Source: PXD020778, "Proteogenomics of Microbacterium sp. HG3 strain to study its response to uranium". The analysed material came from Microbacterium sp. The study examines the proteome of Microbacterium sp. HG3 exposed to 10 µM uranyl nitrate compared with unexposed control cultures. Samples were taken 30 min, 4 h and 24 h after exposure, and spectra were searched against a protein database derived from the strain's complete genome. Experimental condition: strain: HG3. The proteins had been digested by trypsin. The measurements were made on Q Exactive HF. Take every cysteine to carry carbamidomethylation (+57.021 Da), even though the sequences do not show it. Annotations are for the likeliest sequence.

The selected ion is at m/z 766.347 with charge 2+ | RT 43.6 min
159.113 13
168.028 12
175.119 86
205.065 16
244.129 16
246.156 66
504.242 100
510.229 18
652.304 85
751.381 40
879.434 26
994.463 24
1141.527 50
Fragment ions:
  175.119 y1
  510.229 y4
  652.304 y6
  751.381 y7
  879.434 y8
  994.463 y9
  1141.527 y10
  244.129 b3
  159.113 a2
  205.065 internal GM(ox)
Possible identities: {"VSGM(ox)FDQVAAGYDR": "99%"}
Elemental formula: C65H98N18O23S; Cleavages seen: 8 of 13; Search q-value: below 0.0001; From protein: Demethylmenaquinone methyltransferase (menG, A0AAD3X311); Residues: 18-31; Precursor neutral mass: 1530.679 Da